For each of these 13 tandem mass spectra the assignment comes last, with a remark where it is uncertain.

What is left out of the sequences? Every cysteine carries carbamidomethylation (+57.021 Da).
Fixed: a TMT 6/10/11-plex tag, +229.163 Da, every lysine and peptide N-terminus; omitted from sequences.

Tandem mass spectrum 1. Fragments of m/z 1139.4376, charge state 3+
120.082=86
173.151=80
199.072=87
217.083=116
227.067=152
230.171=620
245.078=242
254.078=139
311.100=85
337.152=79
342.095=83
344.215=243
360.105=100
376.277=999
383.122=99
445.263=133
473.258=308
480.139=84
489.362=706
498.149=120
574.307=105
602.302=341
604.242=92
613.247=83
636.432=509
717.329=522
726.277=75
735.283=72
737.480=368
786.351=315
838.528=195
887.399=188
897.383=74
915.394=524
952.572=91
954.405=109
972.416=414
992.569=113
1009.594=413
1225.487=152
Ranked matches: {"NEEDS[+79.9663]EGS[+79.9663]S[+79.9663]DEDEDEDGVGNTTFLK": "confident"}
Explained intensity: 83% | Neutral mass: 3415.291 Da
Marked peaks:
120.082=86 (F immonium)
173.151=80 (none)
199.072=87 (none)
217.083=116 (int(ED-28))
227.067=152 (int(ED-18))
230.171=620 (intact tag)
245.078=242 (int(ED))
254.078=139 (none)
311.100=85 (none)
337.152=79 (none)
342.095=83 (int(DED-18))
344.215=243 (b1)
360.105=100 (int(DED))
376.277=999 (y1)
383.122=99 (none)
445.263=133 (a2)
473.258=308 (b2)
480.139=84 (none)
489.362=706 (y2)
498.149=120 (none)
574.307=105 (a3)
602.302=341 (b3)
604.242=92 (none)
613.247=83 (none)
636.432=509 (y3)
717.329=522 (b4)
726.277=75 (none)
735.283=72 (none)
737.480=368 (y4)
786.351=315 (b5-98)
838.528=195 (y5)
887.399=188 (none)
897.383=74 (none)
915.394=524 (b6-98)
952.572=91 (y6)
954.405=109 (none)
972.416=414 (b7-98)
992.569=113 (y7-17)
1009.594=413 (y7)
1225.487=152 (none)

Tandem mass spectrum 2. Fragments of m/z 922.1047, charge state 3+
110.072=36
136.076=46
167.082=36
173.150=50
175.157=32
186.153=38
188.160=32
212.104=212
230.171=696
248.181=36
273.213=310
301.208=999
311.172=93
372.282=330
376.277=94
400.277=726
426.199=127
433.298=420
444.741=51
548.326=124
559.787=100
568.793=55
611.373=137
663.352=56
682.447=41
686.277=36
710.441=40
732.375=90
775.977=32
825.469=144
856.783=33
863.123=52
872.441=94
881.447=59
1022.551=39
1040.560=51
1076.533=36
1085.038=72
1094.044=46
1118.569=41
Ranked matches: {"AVPNVDAGSIIS[+79.9663]DTERS[+79.9663]DDGK": "leaning", "AVPNVDAGS[+79.9663]IISDTERS[+79.9663]DDGK": "doubtful"}
Neutral mass: 2763.292 Da
Marked peaks for the leading candidate:
110.072=36 (none)
136.076=46 (none)
167.082=36 (none)
173.150=50 (none)
175.157=32 (none)
186.153=38 (none)
188.160=32 (none)
212.104=212 (int(PN))
230.171=696 (intact tag)
248.181=36 (none)
273.213=310 (a1)
301.208=999 (b1)
311.172=93 (int(VPN))
372.282=330 (a2)
376.277=94 (y1)
400.277=726 (b2)
426.199=127 (int(PNVD))
433.298=420 (y2)
444.741=51 (y6-98^2)
548.326=124 (y3)
559.787=100 (y8-98^2)
568.793=55 (none)
611.373=137 (b4)
663.352=56 (y4)
682.447=41 (a5)
686.277=36 (none)
710.441=40 (b5)
732.375=90 (y5-98)
775.977=32 (none)
825.469=144 (b6)
856.783=33 (none)
863.123=52 (none)
872.441=94 (none)
881.447=59 (none)
1022.551=39 (b9-18)
1040.560=51 (b9)
1076.533=36 (none)
1085.038=72 (none)
1094.044=46 (none)
1118.569=41 (y8-98)

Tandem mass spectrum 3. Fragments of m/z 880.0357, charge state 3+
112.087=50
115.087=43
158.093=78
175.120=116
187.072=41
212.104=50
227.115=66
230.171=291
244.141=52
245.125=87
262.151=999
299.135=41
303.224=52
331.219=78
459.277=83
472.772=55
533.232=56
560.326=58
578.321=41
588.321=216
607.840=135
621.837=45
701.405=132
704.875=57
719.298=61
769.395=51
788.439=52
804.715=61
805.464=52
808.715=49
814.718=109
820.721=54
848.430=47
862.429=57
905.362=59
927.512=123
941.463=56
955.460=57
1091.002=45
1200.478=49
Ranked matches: {"TQEISRPNSPS[+79.9663]EGEGES[+79.9663]SDSR": "tentative", "TQEISRPNSPS[+79.9663]EGEGESS[+79.9663]DSR": "doubtful", "TQEISRPNS[+79.9663]PSEGEGES[+79.9663]SDSR": "doubtful", "TQEISRPNS[+79.9663]PSEGEGESS[+79.9663]DSR": "doubtful"}
Neutral mass: 2637.085 Da
Marked peaks for the leading candidate:
112.087=50 (R-17 immonium)
115.087=43 (none)
158.093=78 (y1-17)
175.120=116 (y1)
187.072=41 (int(EG))
212.104=50 (int(PN))
227.115=66 (none)
230.171=291 (intact tag)
244.141=52 (y2-18)
245.125=87 (y2-17)
262.151=999 (y2)
299.135=41 (int(PNS))
303.224=52 (a1)
331.219=78 (b1)
459.277=83 (b2)
472.772=55 (b6^2)
533.232=56 (y5-98)
560.326=58 (a3)
578.321=41 (b8^2)
588.321=216 (b3)
607.840=135 (none)
621.837=45 (b9^2)
701.405=132 (b4)
704.875=57 (b11-98^2)
719.298=61 (y7-98)
769.395=51 (b12-98^2)
788.439=52 (b5)
804.715=61 (none)
805.464=52 (none)
808.715=49 (none)
814.718=109 (none)
820.721=54 (none)
848.430=47 (none)
862.429=57 (b14-98^2)
905.362=59 (y9-98)
927.512=123 (b6-17)
941.463=56 (none)
955.460=57 (b16-98^2)
1091.002=45 (none)
1200.478=49 (none)

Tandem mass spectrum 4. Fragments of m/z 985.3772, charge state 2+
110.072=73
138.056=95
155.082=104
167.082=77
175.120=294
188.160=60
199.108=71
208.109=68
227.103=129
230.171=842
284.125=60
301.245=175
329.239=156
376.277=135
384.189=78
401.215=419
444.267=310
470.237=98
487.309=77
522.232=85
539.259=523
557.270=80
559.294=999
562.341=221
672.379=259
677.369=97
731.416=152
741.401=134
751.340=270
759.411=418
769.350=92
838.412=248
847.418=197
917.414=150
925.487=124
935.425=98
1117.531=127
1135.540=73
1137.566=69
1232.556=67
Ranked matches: {"VDDLSPS[+79.9663]PDS[+79.9663]S[+79.9663]PER": "tentative", "VDDLS[+79.9663]PS[+79.9663]PDSS[+79.9663]PER": "doubtful"}
Neutral mass: 1968.740 Da
Marked peaks for the leading candidate:
110.072=73 (none)
138.056=95 (none)
155.082=104 (none)
167.082=77 (none)
175.120=294 (y1)
188.160=60 (none)
199.108=71 (int(PE-28))
208.109=68 (none)
227.103=129 (int(PE))
230.171=842 (intact tag)
284.125=60 (none)
301.245=175 (a1)
329.239=156 (b1)
376.277=135 (none)
384.189=78 (y3-17)
401.215=419 (y3)
444.267=310 (b2)
470.237=98 (y4-98)
487.309=77 (none)
522.232=85 (none)
539.259=523 (none)
557.270=80 (none)
559.294=999 (b3)
562.341=221 (none)
672.379=259 (b4)
677.369=97 (none)
731.416=152 (a5)
741.401=134 (b5-18)
751.340=270 (none)
759.411=418 (b5)
769.350=92 (none)
838.412=248 (none)
847.418=197 (none)
917.414=150 (none)
925.487=124 (b7-98)
935.425=98 (none)
1117.531=127 (none)
1135.540=73 (none)
1137.566=69 (b9-98)
1232.556=67 (none)

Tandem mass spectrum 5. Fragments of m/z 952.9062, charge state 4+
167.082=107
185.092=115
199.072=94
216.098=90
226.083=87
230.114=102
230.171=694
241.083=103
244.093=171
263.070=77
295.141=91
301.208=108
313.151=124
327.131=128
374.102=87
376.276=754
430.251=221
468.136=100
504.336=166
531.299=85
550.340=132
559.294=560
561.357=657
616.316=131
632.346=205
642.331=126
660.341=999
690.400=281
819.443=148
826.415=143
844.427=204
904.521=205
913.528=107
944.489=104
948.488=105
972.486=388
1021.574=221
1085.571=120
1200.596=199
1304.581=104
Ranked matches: unidentified
Neutral mass: 3807.596 Da

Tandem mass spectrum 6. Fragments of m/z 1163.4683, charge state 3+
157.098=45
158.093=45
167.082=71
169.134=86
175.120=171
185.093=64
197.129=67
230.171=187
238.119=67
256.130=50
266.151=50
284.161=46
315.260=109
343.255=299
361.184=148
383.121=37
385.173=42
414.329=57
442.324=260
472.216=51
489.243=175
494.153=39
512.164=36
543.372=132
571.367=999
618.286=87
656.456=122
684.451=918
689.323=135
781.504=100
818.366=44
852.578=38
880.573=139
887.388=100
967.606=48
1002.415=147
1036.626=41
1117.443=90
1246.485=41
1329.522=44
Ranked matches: {"LVELPVSS[+79.9663]QPSAEDS[+79.9663]DTEDDS[+79.9663]EAEQGER": "doubtful", "LVELPVSS[+79.9663]QPS[+79.9663]AEDSDTEDDS[+79.9663]EAEQGER": "doubtful", "LVELPVSS[+79.9663]QPSAEDSDT[+79.9663]EDDS[+79.9663]EAEQGER": "doubtful", "LVELPVSSQPS[+79.9663]AEDS[+79.9663]DTEDDS[+79.9663]EAEQGER": "doubtful"}
Neutral mass: 3487.383 Da
Marked peaks for the leading candidate:
157.098=45 (int(PS-28))
158.093=45 (y1-17)
167.082=71 (int(PS-18))
169.134=86 (int(PV-28))
175.120=171 (y1)
185.093=64 (int(PS))
197.129=67 (int(PV))
230.171=187 (intact tag)
238.119=67 (int(PSA-18))
256.130=50 (int(PSA))
266.151=50 (int(PVS-18))
284.161=46 (int(PVS))
315.260=109 (a1)
343.255=299 (b1)
361.184=148 (y3)
383.121=37 (none)
385.173=42 (int(PSAE))
414.329=57 (a2)
442.324=260 (b2)
472.216=51 (y4-17)
489.243=175 (y4)
494.153=39 (none)
512.164=36 (none)
543.372=132 (a3)
571.367=999 (b3)
618.286=87 (y5)
656.456=122 (a4)
684.451=918 (b4)
689.323=135 (y6)
781.504=100 (b5)
818.366=44 (y7)
852.578=38 (a6)
880.573=139 (b6)
887.388=100 (y8-98)
967.606=48 (b7)
1002.415=147 (y9-98)
1036.626=41 (b8-98)
1117.443=90 (y10-98)
1246.485=41 (y11-98)
1329.522=44 (none)

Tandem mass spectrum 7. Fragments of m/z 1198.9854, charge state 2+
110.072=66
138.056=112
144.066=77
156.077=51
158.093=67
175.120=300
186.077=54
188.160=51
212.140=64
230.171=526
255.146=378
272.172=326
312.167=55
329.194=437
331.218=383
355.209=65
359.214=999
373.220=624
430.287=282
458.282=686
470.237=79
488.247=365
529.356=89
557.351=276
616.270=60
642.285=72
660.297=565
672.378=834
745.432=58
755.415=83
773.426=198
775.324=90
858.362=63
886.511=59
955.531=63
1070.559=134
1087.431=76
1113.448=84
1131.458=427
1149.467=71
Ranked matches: no confident match
Neutral mass: 2395.956 Da

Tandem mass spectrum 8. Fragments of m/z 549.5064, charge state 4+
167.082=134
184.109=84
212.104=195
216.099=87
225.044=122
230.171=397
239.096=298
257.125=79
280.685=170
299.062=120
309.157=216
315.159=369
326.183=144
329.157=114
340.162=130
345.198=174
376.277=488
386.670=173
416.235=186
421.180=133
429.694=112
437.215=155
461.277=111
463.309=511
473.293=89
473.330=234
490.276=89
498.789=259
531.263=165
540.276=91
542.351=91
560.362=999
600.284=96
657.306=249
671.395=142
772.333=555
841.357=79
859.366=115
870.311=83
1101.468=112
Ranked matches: {"DADS[+79.9663]GDSQNPPNQPSK": "confident"}
Explained intensity: 71% | Neutral mass: 2193.996 Da
Marked peaks:
167.082=134 (none)
184.109=84 (int(NP-28))
212.104=195 (int(NP))
216.099=87 (int(SQ))
225.044=122 (none)
230.171=397 (intact tag)
239.096=298 (none)
257.125=79 (none)
280.685=170 (y3^2)
299.062=120 (none)
309.157=216 (int(NPP))
315.159=369 (none)
326.183=144 (none)
329.157=114 (none)
340.162=130 (int(QNP))
345.198=174 (b1)
376.277=488 (y1)
386.670=173 (none)
416.235=186 (b2)
421.180=133 (none)
429.694=112 (none)
437.215=155 (int(QNPP))
461.277=111 (none)
463.309=511 (y2)
473.293=89 (none)
473.330=234 (none)
490.276=89 (y7-17^2)
498.789=259 (y7^2)
531.263=165 (b3)
540.276=91 (none)
542.351=91 (y3-18)
560.362=999 (y3)
600.284=96 (b4-98)
657.306=249 (b5-98)
671.395=142 (y4-17)
772.333=555 (b6-98)
841.357=79 (none)
859.366=115 (b7-98)
870.311=83 (b6)
1101.468=112 (b9-98)

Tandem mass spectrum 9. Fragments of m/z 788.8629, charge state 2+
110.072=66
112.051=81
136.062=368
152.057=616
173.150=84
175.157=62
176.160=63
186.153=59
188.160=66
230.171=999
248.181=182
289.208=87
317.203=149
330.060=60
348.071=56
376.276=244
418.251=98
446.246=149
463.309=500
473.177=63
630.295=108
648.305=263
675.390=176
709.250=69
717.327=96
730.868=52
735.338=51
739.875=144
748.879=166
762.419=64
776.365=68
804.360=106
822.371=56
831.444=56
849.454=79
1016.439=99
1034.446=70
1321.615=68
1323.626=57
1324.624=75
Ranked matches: {"SESDSS[+79.9663]PDSK": "tentative", "SESDS[+79.9663]SPDSK": "doubtful"}
Neutral mass: 1575.711 Da
Marked peaks for the leading candidate:
110.072=66 (none)
112.051=81 (none)
136.062=368 (none)
152.057=616 (none)
173.150=84 (none)
175.157=62 (none)
176.160=63 (none)
186.153=59 (none)
188.160=66 (none)
230.171=999 (intact tag)
248.181=182 (none)
289.208=87 (a1)
317.203=149 (b1)
330.060=60 (none)
348.071=56 (none)
376.276=244 (y1)
418.251=98 (a2)
446.246=149 (b2)
463.309=500 (y2)
473.177=63 (none)
630.295=108 (b4-18)
648.305=263 (b4)
675.390=176 (y4)
709.250=69 (none)
717.327=96 (b5-18)
730.868=52 (none)
735.338=51 (b5)
739.875=144 (precursor-98^2)
748.879=166 (none)
762.419=64 (none)
776.365=68 (none)
804.360=106 (b6-98)
822.371=56 (none)
831.444=56 (y6-98)
849.454=79 (none)
1016.439=99 (b8-98)
1034.446=70 (none)
1321.615=68 (none)
1323.626=57 (none)
1324.624=75 (none)

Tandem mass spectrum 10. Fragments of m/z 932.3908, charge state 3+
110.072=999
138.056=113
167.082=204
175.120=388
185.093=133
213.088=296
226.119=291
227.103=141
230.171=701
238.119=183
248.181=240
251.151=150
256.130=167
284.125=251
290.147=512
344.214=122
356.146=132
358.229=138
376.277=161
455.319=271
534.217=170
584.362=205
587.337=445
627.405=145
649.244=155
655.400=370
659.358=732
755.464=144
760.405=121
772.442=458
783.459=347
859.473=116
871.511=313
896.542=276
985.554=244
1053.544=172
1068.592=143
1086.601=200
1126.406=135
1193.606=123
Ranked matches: {"NTVDLVNTHHLHS[+79.9663]S[+79.9663]SDDEDDR": "doubtful", "NTVDLVNTHHLHS[+79.9663]SS[+79.9663]DDEDDR": "doubtful", "NTVDLVNTHHLHSS[+79.9663]S[+79.9663]DDEDDR": "doubtful"}
Neutral mass: 2794.151 Da
Marked peaks for the leading candidate:
110.072=999 (H immonium)
138.056=113 (none)
167.082=204 (none)
175.120=388 (y1)
185.093=133 (none)
213.088=296 (none)
226.119=291 (none)
227.103=141 (none)
230.171=701 (intact tag)
238.119=183 (none)
248.181=240 (none)
251.151=150 (int(HL))
256.130=167 (none)
284.125=251 (none)
290.147=512 (y2)
344.214=122 (b1)
356.146=132 (none)
358.229=138 (none)
376.277=161 (none)
455.319=271 (none)
534.217=170 (y4)
584.362=205 (none)
587.337=445 (none)
627.405=145 (none)
649.244=155 (y5)
655.400=370 (none)
659.358=732 (b4)
755.464=144 (none)
760.405=121 (none)
772.442=458 (b5)
783.459=347 (none)
859.473=116 (none)
871.511=313 (b6)
896.542=276 (none)
985.554=244 (b7)
1053.544=172 (none)
1068.592=143 (b8-18)
1086.601=200 (b8)
1126.406=135 (none)
1193.606=123 (none)

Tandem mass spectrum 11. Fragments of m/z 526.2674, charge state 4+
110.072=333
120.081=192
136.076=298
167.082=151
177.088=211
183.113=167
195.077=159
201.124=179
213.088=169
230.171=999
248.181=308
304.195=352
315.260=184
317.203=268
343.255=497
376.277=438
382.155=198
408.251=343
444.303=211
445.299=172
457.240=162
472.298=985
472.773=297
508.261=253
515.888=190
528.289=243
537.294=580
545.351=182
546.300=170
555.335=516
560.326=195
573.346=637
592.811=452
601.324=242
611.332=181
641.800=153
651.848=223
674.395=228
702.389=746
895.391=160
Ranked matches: {"IETQ[+0.9840]TQEEVRDS[+79.9663]K": "confident"}
Explained intensity: 63% | Neutral mass: 2101.040 Da
Marked peaks:
110.072=333 (none)
120.081=192 (none)
136.076=298 (none)
167.082=151 (none)
177.088=211 (none)
183.113=167 (none)
195.077=159 (none)
201.124=179 (none)
213.088=169 (none)
230.171=999 (intact tag)
248.181=308 (none)
304.195=352 (none)
315.260=184 (a1)
317.203=268 (none)
343.255=497 (b1)
376.277=438 (y1)
382.155=198 (none)
408.251=343 (y5-98^2)
444.303=211 (a2)
445.299=172 (y2-98)
457.240=162 (y5^2)
472.298=985 (b2)
472.773=297 (y6-98^2)
508.261=253 (none)
515.888=190 (none)
528.289=243 (none)
537.294=580 (y7-98^2)
545.351=182 (a3)
546.300=170 (none)
555.335=516 (b3-18)
560.326=195 (y3-98)
573.346=637 (b3)
592.811=452 (none)
601.324=242 (y8-98^2)
611.332=181 (none)
641.800=153 (y8-17^2)
651.848=223 (y9-98^2)
674.395=228 (a4)
702.389=746 (b4)
895.391=160 (none)

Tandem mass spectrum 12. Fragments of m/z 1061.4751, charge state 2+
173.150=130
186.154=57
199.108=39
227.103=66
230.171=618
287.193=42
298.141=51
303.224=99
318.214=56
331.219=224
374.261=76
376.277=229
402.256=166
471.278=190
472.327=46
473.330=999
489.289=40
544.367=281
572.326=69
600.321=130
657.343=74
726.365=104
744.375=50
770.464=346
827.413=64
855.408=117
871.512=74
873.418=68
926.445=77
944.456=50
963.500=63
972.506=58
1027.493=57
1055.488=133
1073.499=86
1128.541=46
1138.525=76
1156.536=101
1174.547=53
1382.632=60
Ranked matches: {"TAS[+79.9663]EGSEAET[+79.9663]PEAPK": "tentative", "TASEGS[+79.9663]EAET[+79.9663]PEAPK": "tentative"}
Neutral mass: 2120.936 Da
Marked peaks for the leading candidate:
173.150=130 (none)
186.154=57 (none)
199.108=39 (int(PE-28))
227.103=66 (int(PE))
230.171=618 (intact tag)
287.193=42 (none)
298.141=51 (int(PEA))
303.224=99 (a1)
318.214=56 (none)
331.219=224 (b1)
374.261=76 (a2)
376.277=229 (y1)
402.256=166 (b2)
471.278=190 (b3-98)
472.327=46 (none)
473.330=999 (y2)
489.289=40 (none)
544.367=281 (y3)
572.326=69 (none)
600.321=130 (b4-98)
657.343=74 (b5-98)
726.365=104 (none)
744.375=50 (b6-98)
770.464=346 (y5)
827.413=64 (none)
855.408=117 (none)
871.512=74 (none)
873.418=68 (b7-98)
926.445=77 (none)
944.456=50 (b8-98)
963.500=63 (none)
972.506=58 (none)
1027.493=57 (none)
1055.488=133 (none)
1073.499=86 (b9-98)
1128.541=46 (none)
1138.525=76 (none)
1156.536=101 (none)
1174.547=53 (none)
1382.632=60 (none)

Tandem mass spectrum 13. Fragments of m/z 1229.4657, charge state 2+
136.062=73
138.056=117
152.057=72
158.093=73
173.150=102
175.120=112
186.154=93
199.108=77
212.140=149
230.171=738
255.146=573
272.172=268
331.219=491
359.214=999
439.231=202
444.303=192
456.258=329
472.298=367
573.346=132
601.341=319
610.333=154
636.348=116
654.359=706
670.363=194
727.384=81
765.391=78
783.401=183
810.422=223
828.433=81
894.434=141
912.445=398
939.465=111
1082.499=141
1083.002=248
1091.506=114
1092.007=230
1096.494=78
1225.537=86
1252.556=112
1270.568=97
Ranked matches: {"ELES[+79.9663]GT[+79.9663]EES[+79.9663]DEEPTPSPR": "confident"}
Explained intensity: 77% | Neutral mass: 2456.917 Da
Marked peaks:
136.062=73 (none)
138.056=117 (none)
152.057=72 (none)
158.093=73 (y1-17)
173.150=102 (none)
175.120=112 (y1)
186.154=93 (none)
199.108=77 (int(PT))
212.140=149 (none)
230.171=738 (intact tag)
255.146=573 (y2-17)
272.172=268 (y2)
331.219=491 (a1)
359.214=999 (b1)
439.231=202 (y4-17)
444.303=192 (a2)
456.258=329 (y4)
472.298=367 (b2)
573.346=132 (a3)
601.341=319 (b3)
610.333=154 (none)
636.348=116 (y6-18)
654.359=706 (y6)
670.363=194 (b4-98)
727.384=81 (b5-98)
765.391=78 (y7-18)
783.401=183 (y7)
810.422=223 (none)
828.433=81 (none)
894.434=141 (y8-18)
912.445=398 (y8)
939.465=111 (none)
1082.499=141 (none)
1083.002=248 (none)
1091.506=114 (none)
1092.007=230 (none)
1096.494=78 (y10-98)
1225.537=86 (y11-98)
1252.556=112 (none)
1270.568=97 (none)

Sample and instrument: This sample is of Mus musculus origin.